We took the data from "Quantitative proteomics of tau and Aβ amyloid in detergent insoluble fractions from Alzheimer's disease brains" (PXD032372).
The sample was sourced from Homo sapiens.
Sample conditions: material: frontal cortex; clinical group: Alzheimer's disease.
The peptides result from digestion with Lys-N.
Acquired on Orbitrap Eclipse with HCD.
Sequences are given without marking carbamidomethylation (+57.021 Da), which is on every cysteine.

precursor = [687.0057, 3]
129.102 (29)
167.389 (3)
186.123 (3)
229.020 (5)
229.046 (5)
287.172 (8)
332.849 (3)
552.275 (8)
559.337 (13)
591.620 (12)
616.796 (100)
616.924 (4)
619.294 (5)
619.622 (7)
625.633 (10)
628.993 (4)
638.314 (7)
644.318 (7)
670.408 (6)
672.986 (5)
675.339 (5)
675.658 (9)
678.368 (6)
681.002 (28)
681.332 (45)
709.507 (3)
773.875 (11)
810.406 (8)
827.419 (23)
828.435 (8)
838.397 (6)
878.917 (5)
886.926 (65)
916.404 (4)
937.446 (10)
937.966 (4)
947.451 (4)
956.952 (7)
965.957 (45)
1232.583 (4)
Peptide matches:
- KGTPEKAN[+0.9840]ERAGLREGSEE 0.90
PTMs: deamidation on N8
Calculated mass: 2057.9978 Da
Mass error: -1.2 ppm
Cleavages seen: 7 of 18
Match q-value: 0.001
Protein match: Band 4.1-like protein 1 (EPB41L1, Q9H4G0)
Species: Homo sapiens
Neutral mass: 2057.995 Da
Order taken from the database: K6-N8, R10-E19
Ion assignments: 552.275 is y10++ | 1232.583 is y11 | 616.796 is y11++ | 773.875 is y14++ | 838.397 is y15++ | 886.926 is y16++ | 591.620 is y16+++ | 937.446 is y17++ | 965.957 is y18++ | 186.123 is b2 | 287.172 is b3 | 827.419 is b8 | 956.952 is y18-H2O++ | 681.002 is parent-H2O+++ | 681.332 is parent-NH3+++